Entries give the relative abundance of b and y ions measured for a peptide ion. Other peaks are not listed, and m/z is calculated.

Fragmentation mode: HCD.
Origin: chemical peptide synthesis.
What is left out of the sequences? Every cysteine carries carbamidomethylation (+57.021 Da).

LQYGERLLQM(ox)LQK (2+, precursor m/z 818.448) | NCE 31
147.11=33 (y1+)
242.15=100 (b2+)
275.17=44 (y2+)
388.26=22 (y3+)
535.29=11 (y4+)
551.31=22 (b9++)
624.82=67 (b10++)
681.37=11 (b11++)
697.88=22 (y11++)
747.38=11 (b6+)
761.91=22 (y12++)
860.46=22 (b7+)
973.55=56 (b8+)
1101.61=67 (b9+)
1231.68=11 (y10+)
1248.64=33 (b10+)
1361.72=44 (b11+)
1394.75=22 (y11+)
1489.78=22 (b12+)

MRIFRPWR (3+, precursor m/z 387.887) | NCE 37
175.12=100 (y1+)
229.63=14 (y3++)
288.15=55 (b2+)
307.68=6 (y4++)
352.70=12 (b5++)
361.20=39 (y2+)
381.21=19 (y5++)
401.23=24 (b3+)
437.76=36 (y6++)
458.25=96 (y3+)
494.27=2 (b7++)
515.81=2 (y7++)
548.30=19 (b4+)
761.42=2 (y5+)

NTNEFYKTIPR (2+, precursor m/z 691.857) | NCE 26
175.12=9 (y1+)
216.10=16 (b2+)
272.17=100 (y2+)
330.14=18 (b3+)
385.26=40 (y3+)
459.18=44 (b4+)
486.30=47 (y4+)
527.29=16 (y8++)
584.31=60 (y9++)
614.40=64 (y5+)
634.84=42 (y10++)
777.46=58 (y6+)
924.53=76 (y7+)
998.46=13 (b8+)
1053.57=70 (y8+)
1167.62=20 (y9+)

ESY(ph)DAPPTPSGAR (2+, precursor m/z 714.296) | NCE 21
175.12=1 (y1+)
391.71=22 (y8++)
460.11=1 (b3+)
487.26=23 (y5+)
575.14=3 (b4+)
588.31=1 (y6+)
606.26=2 (y11++)
646.18=35 (b5+)
649.77=1 (y12++)
685.36=11 (y7+)
743.23=2 (b6+)
782.42=100 (y8+)
853.45=5 (y9+)
941.33=6 (b8+)
968.48=2 (y10+)
1211.51=1 (y11+)

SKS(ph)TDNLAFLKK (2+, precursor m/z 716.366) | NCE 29
147.11=30 (y1+)
216.13=100 (b2+)
275.21=25 (y2+)
388.29=15 (y3+)
535.36=21 (y4+)
599.21=5 (b5+)
606.40=15 (y5+)
608.80=12 (y10++)
719.48=9 (y6+)
833.52=19 (y7+)
897.37=8 (b8+)
948.55=13 (y8+)
1049.60=23 (y9+)
1157.52=7 (b10+)
1216.60=23 (y10+)

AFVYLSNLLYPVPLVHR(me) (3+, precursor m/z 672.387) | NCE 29
189.13=3 (y1+)
219.11=43 (b2+)
318.18=10 (b3+)
318.20=13 (y5++)
326.19=2 (y2+)
416.26=7 (y7++)
425.26=4 (y3+)
481.24=4 (b4+)
497.80=8 (y8++)
538.35=1 (y4+)
594.33=1 (b5+)
610.88=1 (y10++)
635.40=55 (y5+)
711.42=4 (y12++)
734.47=5 (y6+)
767.96=5 (y13++)
795.40=3 (b7+)
831.52=100 (y7+)
849.49=7 (y14++)
899.02=4 (y15++)
908.49=8 (b8+)
994.58=38 (y8+)
1021.57=5 (b9+)
1107.67=15 (y9+)
1184.64=2 (b10+)
1220.75=1 (y10+)

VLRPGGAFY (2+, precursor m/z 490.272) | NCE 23
182.08=70 (y1+)
213.16=6 (b2+)
326.20=3 (b7++)
329.15=24 (y2+)
369.26=19 (b3+)
399.73=24 (b8++)
580.36=3 (b6+)
611.28=18 (y6+)
651.39=58 (b7+)
767.38=20 (y7+)
798.46=100 (b8+)
880.47=5 (y8+)

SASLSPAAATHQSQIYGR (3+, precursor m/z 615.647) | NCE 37
159.08=100 (b2+)
175.12=28 (y1+)
232.14=23 (y2+)
246.11=62 (b3+)
359.19=6 (b4+)
395.20=41 (y3+)
446.22=5 (b5+)
494.75=43 (y8++)
508.29=22 (y4+)
545.28=19 (y9++)
580.79=17 (y10++)
616.31=57 (y11++)
636.35=19 (y5+)
651.83=39 (y12++)
700.36=88 (y13++)
723.38=93 (y6+)
725.87=3 (b15++)
743.87=45 (y14++)
800.42=5 (y15++)
843.93=4 (y16++)
851.44=92 (y7+)
988.50=87 (y8+)
1089.54=62 (y9+)
1160.58=43 (y10+)
1231.62=27 (y11+)
1302.65=18 (y12+)
1399.71=12 (y13+)
1486.74=2 (y14+)

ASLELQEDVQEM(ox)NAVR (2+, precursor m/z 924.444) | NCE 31
159.08=4 (b2+)
175.12=30 (y1+)
272.16=15 (b3+)
274.19=18 (y2+)
345.22=14 (y3+)
401.20=88 (b4+)
459.27=19 (y4+)
514.29=23 (b5+)
606.30=32 (y5+)
642.35=7 (b6+)
724.35=3 (y12++)
735.35=43 (y6+)
845.41=5 (y14++)
863.40=83 (y7+)
886.42=5 (b8+)
962.47=42 (y8+)
1077.50=74 (y9+)
1206.54=100 (y10+)
1334.60=83 (y11+)
1447.68=29 (y12+)

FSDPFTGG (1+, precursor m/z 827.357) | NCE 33
234.11=26 (y3+)
350.13=31 (b3+)
381.18=10 (y4+)
447.19=25 (b4+)
478.23=100 (y5+)
593.26=9 (y6+)
594.26=17 (b5+)
695.30=21 (b6+)
752.33=10 (b7+)

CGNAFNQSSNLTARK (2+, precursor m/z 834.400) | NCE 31
218.06=29 (b2+)
303.21=8 (y2+)
332.10=63 (b3+)
374.25=9 (y3+)
403.14=55 (b4+)
475.30=25 (y4+)
550.21=15 (b5+)
588.38=8 (y5+)
668.85=15 (y12++)
702.43=16 (y6+)
725.87=19 (y13++)
754.38=9 (y14++)
789.46=24 (y7+)
876.49=58 (y8+)
1004.55=48 (y9+)
1118.59=100 (y10+)
1265.66=59 (y11+)
1336.70=25 (y12+)